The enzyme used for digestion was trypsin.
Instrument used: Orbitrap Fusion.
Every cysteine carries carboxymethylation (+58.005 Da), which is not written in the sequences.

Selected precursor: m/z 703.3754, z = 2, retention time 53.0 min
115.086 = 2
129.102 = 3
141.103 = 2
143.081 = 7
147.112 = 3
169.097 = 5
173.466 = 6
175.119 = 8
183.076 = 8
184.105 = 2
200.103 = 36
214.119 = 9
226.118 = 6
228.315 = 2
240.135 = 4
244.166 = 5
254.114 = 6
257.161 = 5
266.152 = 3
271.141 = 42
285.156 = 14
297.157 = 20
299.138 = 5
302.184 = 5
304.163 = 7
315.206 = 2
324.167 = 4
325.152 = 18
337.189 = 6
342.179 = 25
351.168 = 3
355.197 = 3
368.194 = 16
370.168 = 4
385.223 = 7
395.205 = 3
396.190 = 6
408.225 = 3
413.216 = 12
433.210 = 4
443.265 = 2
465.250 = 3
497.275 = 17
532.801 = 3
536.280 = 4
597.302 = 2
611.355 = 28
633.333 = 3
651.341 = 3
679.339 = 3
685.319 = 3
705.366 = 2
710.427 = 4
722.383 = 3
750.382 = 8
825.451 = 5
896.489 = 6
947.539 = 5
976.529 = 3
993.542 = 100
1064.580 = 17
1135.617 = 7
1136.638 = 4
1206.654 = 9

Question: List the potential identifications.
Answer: AQAAAPAS(fo)VPAQAPK
Probability: 0.90

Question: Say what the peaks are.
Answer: internal-AA-28 at 115.086; y1-18 at 129.102; internal-AP-28 at 141.103; internal-AA at 143.081; y1 at 147.112; internal-AP at 169.097; b2-17 at 183.076; b2 at 200.103; internal-AAA at 214.119; internal-AAP at 240.135; y2 at 244.166; b3-17 at 254.114; b3 at 271.141; internal-PAQ at 297.157; y3 at 315.206; b4-18 at 324.167; b4-17 at 325.152; b4 at 342.179; internal-PAQA at 368.194; a5 at 385.223; b5-18 at 395.205; b5-17 at 396.190; b5 at 413.216; y4 at 443.265; internal-PAQAP at 465.250; y10^2+ at 497.275; y6 at 611.355; y7 at 710.427; y8 at 825.451; y9 at 896.489; y10 at 993.542; y11 at 1064.580; y12 at 1135.617; y13 at 1206.654

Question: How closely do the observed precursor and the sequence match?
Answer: theoretical_mz=703.3753; error=+0.1 ppm.

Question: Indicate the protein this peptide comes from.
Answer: Large ribosomal subunit protein eL29 (RPL29, P47914), residues 135 to 149.

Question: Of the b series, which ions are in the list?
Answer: b2, b3, b4 and b5.

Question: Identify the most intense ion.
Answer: The peak at m/z 993.542 belongs to y10, i.e. the last 10 residues (PASVPAQAPK), charge 1+.